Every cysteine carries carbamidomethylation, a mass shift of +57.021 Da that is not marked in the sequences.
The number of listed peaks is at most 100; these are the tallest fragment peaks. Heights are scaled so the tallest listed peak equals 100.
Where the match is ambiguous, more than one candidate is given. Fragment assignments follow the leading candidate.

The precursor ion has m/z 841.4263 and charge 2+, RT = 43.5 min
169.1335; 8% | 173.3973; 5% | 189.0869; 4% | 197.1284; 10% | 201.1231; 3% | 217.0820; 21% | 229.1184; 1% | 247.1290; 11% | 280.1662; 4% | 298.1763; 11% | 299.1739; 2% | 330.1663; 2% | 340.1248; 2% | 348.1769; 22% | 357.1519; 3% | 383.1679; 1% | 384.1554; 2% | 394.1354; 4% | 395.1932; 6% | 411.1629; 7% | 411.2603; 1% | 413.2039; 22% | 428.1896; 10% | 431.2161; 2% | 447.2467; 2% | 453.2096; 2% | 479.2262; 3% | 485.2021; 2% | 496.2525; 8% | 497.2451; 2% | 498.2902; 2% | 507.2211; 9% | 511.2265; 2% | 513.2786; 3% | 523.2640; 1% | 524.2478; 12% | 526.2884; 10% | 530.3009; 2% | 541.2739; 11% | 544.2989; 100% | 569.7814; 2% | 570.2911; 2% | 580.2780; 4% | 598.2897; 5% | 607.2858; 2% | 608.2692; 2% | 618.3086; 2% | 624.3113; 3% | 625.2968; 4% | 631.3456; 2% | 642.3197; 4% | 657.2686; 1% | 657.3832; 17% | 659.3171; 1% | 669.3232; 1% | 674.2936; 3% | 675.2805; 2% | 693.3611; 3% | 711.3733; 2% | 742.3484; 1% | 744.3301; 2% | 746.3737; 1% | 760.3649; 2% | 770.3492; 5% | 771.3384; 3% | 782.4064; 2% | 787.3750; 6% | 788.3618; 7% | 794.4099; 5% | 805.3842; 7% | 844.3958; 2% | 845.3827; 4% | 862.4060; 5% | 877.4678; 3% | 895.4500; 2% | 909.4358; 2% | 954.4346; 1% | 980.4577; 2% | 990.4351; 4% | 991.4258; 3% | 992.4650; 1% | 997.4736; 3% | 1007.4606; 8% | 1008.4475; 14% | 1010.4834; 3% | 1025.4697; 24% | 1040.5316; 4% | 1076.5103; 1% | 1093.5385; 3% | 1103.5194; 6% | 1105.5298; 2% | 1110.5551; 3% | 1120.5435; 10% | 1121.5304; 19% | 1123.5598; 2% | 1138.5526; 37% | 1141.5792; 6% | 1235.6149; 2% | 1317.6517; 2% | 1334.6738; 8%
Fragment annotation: 247.1290 (y2); 348.1769 (y3); 447.2467 (y4); 544.2989 (y5); 657.3832 (y6); 877.4678 (y8); 1040.5316 (y9); 1141.5792 (y10); 357.1519 (b4); 428.1896 (b5); 541.2739 (b6); 642.3197 (b7); 805.3842 (b8); 862.4060 (b9); 1025.4697 (b10); 1138.5526 (b11); 1235.6149 (b12); 1334.6738 (b13); 229.1184 (y2-H2O); 330.1663 (y3-H2O); 526.2884 (y5-H2O); 1123.5598 (y10-H2O); 340.1248 (b4-NH3); 411.1629 (b5-NH3); 523.2640 (b6-H2O); 524.2478 (b6-NH3); 624.3113 (b7-H2O); 625.2968 (b7-NH3); 787.3750 (b8-H2O); 788.3618 (b8-NH3); 844.3958 (b9-H2O); 845.3827 (b9-NH3); 1007.4606 (b10-H2O); 1008.4475 (b10-NH3); 1120.5435 (b11-H2O); 1121.5304 (b11-NH3); 1317.6517 (b13-NH3); 513.2786 (a6); 997.4736 (a10); 1110.5551 (a11); 169.1335 (internal PV-CO); 189.0869 (internal TD-CO); 197.1284 (internal PV); 201.1231 (internal VT); 217.0820 (internal TD); 280.1662 (internal PVT-H2O); 298.1763 (internal PVT); 299.1739 (internal NAI); 384.1554 (internal YGY); 411.2603 (internal LPVT); 413.2039 (internal PVTD); 485.2021 (internal TYGY)
Ranking:
1. AGNNAITYGYLPVTDL (confidence 99%)
Modifications: none
Calculated mass: 1680.8359 Da
Precursor mass error: +1.3 ppm
Explained intensity: 78%
Bonds covered: 11 of 15
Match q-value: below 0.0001
From protein: Periplasmic oligopeptide-binding protein (oppA, A0A0D8FXN5)
Position in protein: 314-329
Observed mass: 1680.838 Da
Peptide ends: one end was not made by the enzyme

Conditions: Derived from Ferrimicrobium acidiphilum DSM 19497. The sample: run type: fraction series; strain: DSM 19497; material: cells; fraction: basic reverse phase fraction 10. The proteins had been digested by trypsin. Fragmentation: HCD; instrument: Orbitrap Fusion.